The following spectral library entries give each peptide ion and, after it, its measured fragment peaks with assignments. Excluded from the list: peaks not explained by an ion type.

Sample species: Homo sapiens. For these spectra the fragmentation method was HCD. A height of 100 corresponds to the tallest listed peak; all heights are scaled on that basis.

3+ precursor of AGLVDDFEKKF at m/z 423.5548
mass:101.071, ab:14, annotation:a2+ | mass:120.081, ab:58, annotation:imm F | mass:129.066, ab:32, annotation:b2+
mass:143.118, ab:97, annotation:internal-GL-CO | mass:166.086, ab:24, annotation:y1+ | mass:171.113, ab:36, annotation:internal-GL
mass:185.165, ab:46, annotation:internal-LV-CO | mass:187.107, ab:13, annotation:internal-VD-CO | mass:213.160, ab:11, annotation:internal-LV
mass:215.103, ab:18, annotation:internal-VD | mass:231.062, ab:12, annotation:internal-DD | mass:235.107, ab:5, annotation:internal-DF-CO
mass:240.134, ab:18, annotation:internal-EK-H2O | mass:242.150, ab:11, annotation:b3+ | mass:257.196, ab:12, annotation:internal-KK
mass:258.145, ab:8, annotation:internal-EK | mass:263.102, ab:10, annotation:internal-DF | mass:270.182, ab:6, annotation:internal-GLV
mass:277.117, ab:11, annotation:internal-FE | mass:294.181, ab:23, annotation:y2+ | mass:330.129, ab:14, annotation:internal-VDD
mass:378.128, ab:14, annotation:internal-DDF | mass:386.241, ab:6, annotation:internal-EKK | mass:407.213, ab:11, annotation:y6++
mass:455.723, ab:6, annotation:y7-H2O++ | mass:464.725, ab:39, annotation:y7++ | mass:505.255, ab:7, annotation:y8-H2O++
mass:507.173, ab:22, annotation:internal-DDFE | mass:514.257, ab:70, annotation:y8++ | mass:533.308, ab:10, annotation:y4-H2O+
mass:551.318, ab:12, annotation:y4+ | mass:570.795, ab:11, annotation:y9++ | mass:599.306, ab:14, annotation:y10++
mass:698.386, ab:22, annotation:y5+ | mass:813.413, ab:25, annotation:y6+ | mass:910.428, ab:10, annotation:y7-H2O+
mass:911.410, ab:6, annotation:y7-NH3+ | mass:928.441, ab:100, annotation:y7+ | mass:1027.506, ab:32, annotation:y8+
P(correct): 0.99

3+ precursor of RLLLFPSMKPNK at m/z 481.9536
mass:120.081, ab:84, annotation:imm F | mass:129.102, ab:17, annotation:y1-H2O+ | mass:147.112, ab:8, annotation:y1+
mass:185.092, ab:4, annotation:internal-PS | mass:199.180, ab:24, annotation:internal-LL-CO | mass:227.174, ab:9, annotation:internal-LL
mass:358.207, ab:29, annotation:y3+ | mass:383.274, ab:20, annotation:b3+ | mass:392.212, ab:4, annotation:y7-H2O++
mass:392.704, ab:4, annotation:y7-NH3++ | mass:401.218, ab:33, annotation:y7++ | mass:444.226, ab:10, annotation:internal-PSMK
mass:468.365, ab:17, annotation:a4+ | mass:475.951, ab:3, annotation:precursor-H2O+++ | mass:486.303, ab:7, annotation:y4+
mass:496.359, ab:100, annotation:b4+ | mass:615.433, ab:25, annotation:a5+ | mass:617.340, ab:4, annotation:y5+
mass:643.428, ab:54, annotation:b5+ | mass:704.372, ab:26, annotation:y6+ | mass:801.427, ab:31, annotation:y7+
P(correct): 0.99

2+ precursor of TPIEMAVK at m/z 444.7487
mass:129.103, ab:30, annotation:y1-H2O+ | mass:130.087, ab:31, annotation:y1-NH3+ | mass:147.114, ab:38, annotation:y1+
mass:171.114, ab:50, annotation:a2+ | mass:181.098, ab:5, annotation:b2-H2O+ | mass:183.150, ab:73, annotation:internal-PI-CO
mass:199.109, ab:24, annotation:b2+ | mass:203.086, ab:7, annotation:internal-MA | mass:211.145, ab:25, annotation:internal-PI
mass:215.141, ab:7, annotation:internal-IE-CO | mass:228.172, ab:7, annotation:y2-H2O+ | mass:243.136, ab:15, annotation:internal-IE
mass:246.183, ab:24, annotation:y2+ | mass:261.092, ab:5, annotation:internal-EM | mass:294.183, ab:10, annotation:b3-H2O+
mass:302.155, ab:6, annotation:internal-MAV | mass:312.194, ab:8, annotation:b3+ | mass:314.119, ab:12, annotation:internal-EMA-H2O
mass:317.220, ab:20, annotation:y3+ | mass:332.129, ab:23, annotation:internal-EMA | mass:340.188, ab:22, annotation:internal-PIE
mass:374.176, ab:10, annotation:internal-IEM | mass:394.225, ab:56, annotation:y7++ | mass:413.241, ab:4, annotation:a4+
mass:423.226, ab:3, annotation:b4-H2O+ | mass:431.198, ab:14, annotation:internal-EMAV | mass:441.238, ab:5, annotation:b4+
mass:448.262, ab:46, annotation:y4+ | mass:471.229, ab:11, annotation:internal-PIEM | mass:542.268, ab:26, annotation:internal-PIEMA
mass:544.282, ab:7, annotation:a5+ | mass:554.269, ab:5, annotation:b5-H2O+ | mass:559.294, ab:24, annotation:y5-H2O+
mass:572.278, ab:3, annotation:b5+ | mass:577.305, ab:97, annotation:y5+ | mass:625.305, ab:10, annotation:b6-H2O+
mass:641.338, ab:6, annotation:internal-PIEMAV | mass:643.319, ab:5, annotation:b6+ | mass:690.390, ab:100, annotation:y6+
mass:787.443, ab:22, annotation:y7+
P(correct): 0.99

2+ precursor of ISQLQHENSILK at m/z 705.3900
mass:129.102, ab:51, annotation:y1-H2O+ | mass:130.086, ab:39, annotation:y1-NH3+ | mass:147.113, ab:80, annotation:y1+
mass:173.128, ab:8, annotation:a2+ | mass:201.123, ab:7, annotation:b2+ | mass:216.098, ab:7, annotation:internal-SQ
mass:242.150, ab:7, annotation:internal-QL | mass:242.187, ab:18, annotation:y2-H2O+ | mass:260.197, ab:100, annotation:y2+
mass:311.171, ab:38, annotation:b3-H2O+ | mass:329.183, ab:56, annotation:b3+ | mass:373.280, ab:6, annotation:y3+
mass:414.272, ab:8, annotation:a4+ | mass:442.266, ab:29, annotation:b4+ | mass:457.241, ab:11, annotation:internal-SQLQ
mass:460.314, ab:8, annotation:y4+ | mass:553.300, ab:6, annotation:b5-NH3+ | mass:570.324, ab:27, annotation:b5+
mass:574.360, ab:23, annotation:y5+ | mass:596.827, ab:6, annotation:y10-NH3++ | mass:648.848, ab:8, annotation:y11++
mass:679.392, ab:8, annotation:a6+ | mass:703.400, ab:46, annotation:y6+ | mass:707.387, ab:26, annotation:b6+
mass:836.425, ab:24, annotation:b7+ | mass:840.460, ab:98, annotation:y7+ | mass:950.493, ab:8, annotation:y8-H2O+
mass:951.492, ab:24, annotation:y8-NH3+ | mass:968.511, ab:54, annotation:y8+ | mass:1037.500, ab:24, annotation:b9+
mass:1081.604, ab:45, annotation:y9+ | mass:1132.566, ab:28, annotation:b10-H2O+ | mass:1150.591, ab:20, annotation:b10+
mass:1263.675, ab:39, annotation:b11+
P(correct): 0.99

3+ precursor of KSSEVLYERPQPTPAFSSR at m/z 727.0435
mass:120.081, ab:7, annotation:imm F | mass:136.076, ab:5, annotation:imm Y | mass:158.093, ab:5, annotation:y1-NH3+
mass:175.120, ab:23, annotation:y1+ | mass:198.124, ab:17, annotation:b2-H2O+ | mass:199.109, ab:6, annotation:b2-NH3+
mass:216.135, ab:6, annotation:b2+ | mass:217.083, ab:8, annotation:internal-SE | mass:226.120, ab:15, annotation:internal-PQ
mass:286.103, ab:5, annotation:internal-SSE-H2O | mass:304.116, ab:7, annotation:internal-SSE | mass:316.152, ab:5, annotation:internal-SEV
mass:403.184, ab:6, annotation:internal-SSEV | mass:514.259, ab:6, annotation:b5-NH3+ | mass:531.273, ab:7, annotation:b5+
mass:622.330, ab:8, annotation:y11++ | mass:647.318, ab:9, annotation:y6-NH3+ | mass:664.346, ab:35, annotation:y6+
mass:768.389, ab:19, annotation:y13++ | mass:824.927, ab:43, annotation:y14++ | mass:845.403, ab:5, annotation:y8-NH3+
mass:862.448, ab:25, annotation:y8+ | mass:874.462, ab:26, annotation:y15++ | mass:938.980, ab:15, annotation:y16++
mass:982.506, ab:55, annotation:y17++ | mass:1017.012, ab:8, annotation:y18-H2O++ | mass:1026.017, ab:55, annotation:y18++
mass:1026.517, ab:100, annotation:y18++ 13C | mass:1087.557, ab:44, annotation:y10+
P(correct): 0.99